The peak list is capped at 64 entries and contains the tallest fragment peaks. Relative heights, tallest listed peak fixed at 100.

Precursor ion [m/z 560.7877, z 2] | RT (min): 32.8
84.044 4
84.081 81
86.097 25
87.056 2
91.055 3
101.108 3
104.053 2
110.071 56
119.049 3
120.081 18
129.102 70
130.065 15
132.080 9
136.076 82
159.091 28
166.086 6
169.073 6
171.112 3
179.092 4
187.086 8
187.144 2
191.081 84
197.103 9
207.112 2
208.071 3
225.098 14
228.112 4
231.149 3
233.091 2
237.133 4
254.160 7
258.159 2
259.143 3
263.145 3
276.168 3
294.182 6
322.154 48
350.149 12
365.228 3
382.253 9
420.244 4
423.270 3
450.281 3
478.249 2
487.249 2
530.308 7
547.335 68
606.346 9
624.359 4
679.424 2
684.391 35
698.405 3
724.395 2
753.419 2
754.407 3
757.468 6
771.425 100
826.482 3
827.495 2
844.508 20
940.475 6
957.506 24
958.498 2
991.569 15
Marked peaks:
y1 +F: 166.086
y2 +K: 294.182
y3 +R: 450.281
y4 +P: 547.335
y5 +H: 684.391
y6 +S: 771.425
y7 +W: 957.506
b2 +YW: 350.149
b7(2+): 478.249
y2-H2O: 276.168
y4-NH3: 530.308
y6-H2O: 753.419
y6-NH3: 754.407
y7-NH3: 940.475
a2: 322.154
internal SH-CO: 197.103
internal SH: 225.098
internal PR: 254.160
internal PRK: 382.253
Imm-K-NH3: 84.081
Imm-K: 101.108
Imm-H: 110.071
Imm-F: 120.081
Imm-Y: 136.076
Imm-W: 159.091
Proposed peptides: {"YWSHPRKF": 0.99}
Theoretical neutral mass: 1119.5614 Da; Precursor mass error: -0.5 ppm; Protein: Small ribosomal subunit protein uS14 (RPS29, P62273); Observed mass: 1119.561 Da

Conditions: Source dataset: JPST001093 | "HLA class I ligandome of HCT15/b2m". The sample derives from Homo sapiens. No protease was used to prepare these peptides. Instrument: Q Exactive.